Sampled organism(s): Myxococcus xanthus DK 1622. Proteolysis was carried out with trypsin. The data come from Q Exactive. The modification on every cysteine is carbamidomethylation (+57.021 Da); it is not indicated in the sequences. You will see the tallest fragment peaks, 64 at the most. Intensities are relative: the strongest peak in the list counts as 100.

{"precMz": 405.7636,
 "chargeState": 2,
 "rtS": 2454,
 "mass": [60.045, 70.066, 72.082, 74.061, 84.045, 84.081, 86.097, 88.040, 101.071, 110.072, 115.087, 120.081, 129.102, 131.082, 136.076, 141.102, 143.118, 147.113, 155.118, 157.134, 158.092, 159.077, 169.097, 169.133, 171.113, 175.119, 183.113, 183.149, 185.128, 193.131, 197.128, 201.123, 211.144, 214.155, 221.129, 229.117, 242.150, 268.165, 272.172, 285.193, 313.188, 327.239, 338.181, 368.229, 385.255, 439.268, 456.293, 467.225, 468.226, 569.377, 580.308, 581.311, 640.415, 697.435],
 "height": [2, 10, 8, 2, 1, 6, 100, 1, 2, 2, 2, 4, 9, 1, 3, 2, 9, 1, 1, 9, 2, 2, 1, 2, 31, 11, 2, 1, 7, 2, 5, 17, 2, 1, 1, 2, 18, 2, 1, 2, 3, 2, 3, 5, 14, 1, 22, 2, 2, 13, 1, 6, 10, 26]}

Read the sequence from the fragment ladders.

The precursor ion (m/z 405.7636, charge 2+) has a neutral mass of 809.513 Da.

y ladder, starting at 19.018 for water plus a proton, read from the C-terminus:
y1 175.119: +156.101 = R
y3 385.255: +210.136 = maybe L/I + P; order not shown
y4 456.293: +71.038 = A
y5 569.377: +113.084 = L/I
y6 640.415: +71.038 = A
y7 697.435: +57.020 = G
Beyond the last y ion, up to the whole peptide (MH+): 113.08 = L/I

b series (read from the N-terminus; start 1.007, a proton):
b2 171.113: +170.106 = maybe A + V, or G + L/I; order not shown
b3 242.150: +71.037 = A

What the steps support is LGALA[gap 210.136]R; they leave the rest open. Any L could be I.

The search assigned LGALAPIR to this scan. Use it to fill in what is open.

PI accounts for the 210.136 gap (calc. 210.137).
The whole peptide comes to 809.512 Da, against 809.513 measured.

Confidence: 0.99
Ions assigned: 86.10 [immonium L/I], 171.11 [b2], 697.44 [y7], 456.29 [y4], 242.15 [b3], 385.26 [y3], 569.38 [y5], 175.12 [y1], 640.42 [y6], 70.07 [immonium P], 143.12 [a2], 157.13 [internal AL-28], 185.13 [internal AL], 368.23 [y3-17], 313.19 [internal GALA], 211.14 [internal PI], 158.09 [y1-17], 285.19 [y5^2+], 141.10 [internal AP-28], 183.15 [internal PI-28], 214.16 [a3], 439.27 [y4-17], 169.10 [internal AP]